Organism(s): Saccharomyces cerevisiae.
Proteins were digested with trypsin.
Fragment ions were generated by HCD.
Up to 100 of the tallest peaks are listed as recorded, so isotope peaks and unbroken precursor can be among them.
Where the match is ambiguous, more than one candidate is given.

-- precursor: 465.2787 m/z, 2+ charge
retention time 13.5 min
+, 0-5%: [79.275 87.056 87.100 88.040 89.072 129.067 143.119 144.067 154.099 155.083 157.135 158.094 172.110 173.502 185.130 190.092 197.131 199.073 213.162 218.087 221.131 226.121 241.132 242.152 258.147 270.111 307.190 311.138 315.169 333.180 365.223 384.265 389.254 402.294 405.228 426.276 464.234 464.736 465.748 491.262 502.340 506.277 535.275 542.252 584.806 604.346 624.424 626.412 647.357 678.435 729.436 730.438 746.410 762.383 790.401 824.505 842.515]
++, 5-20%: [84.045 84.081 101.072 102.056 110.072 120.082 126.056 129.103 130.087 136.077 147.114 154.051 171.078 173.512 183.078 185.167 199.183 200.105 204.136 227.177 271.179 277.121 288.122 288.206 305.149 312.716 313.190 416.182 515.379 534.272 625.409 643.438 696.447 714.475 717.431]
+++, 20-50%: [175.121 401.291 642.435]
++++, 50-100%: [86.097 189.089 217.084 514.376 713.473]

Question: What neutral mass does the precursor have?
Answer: A neutral mass of 928.543 Da follows from (m/z − 1.00728) × 2.

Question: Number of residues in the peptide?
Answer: Its length is 8 residues.

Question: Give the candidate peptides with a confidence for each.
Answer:
1) SEAQIILR: 0.99

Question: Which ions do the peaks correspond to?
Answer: immonium E-H2O (84.05); immonium L/I (86.10); immonium L/I iso1 (87.10); immonium Q (101.07); immonium E (102.06); y1-NH3 (158.09); int. AQ-CO (172.11); y1 (175.12); a2 (189.09); a2 iso1 (190.09); b2-H2O (199.07); int. II-CO (199.18); int. AQ (200.11); b2 (217.08); b2 iso1 (218.09); int. II (227.18); int. QI (242.15); b3-H2O (270.11); y2-NH3 (271.18); b3 (288.12); y2 (288.21); int. AQI (313.19); y3-NH3 (384.27); y3 (401.29); y3 iso1 (402.29); b4 (416.18); int. AQII (426.28); y4 (514.38); y4 iso1 (515.38); y5-NH3 (625.41); y5-NH3 iso1 (626.41); y5 (642.44); y5 iso1 (643.44); y6-NH3 (696.45); y6 (713.47); y6 iso1 (714.48); y7-H2O (824.51); y7 (842.52)

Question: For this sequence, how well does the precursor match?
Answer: Calculated m/z: 465.2744; error: +9.3 ppm.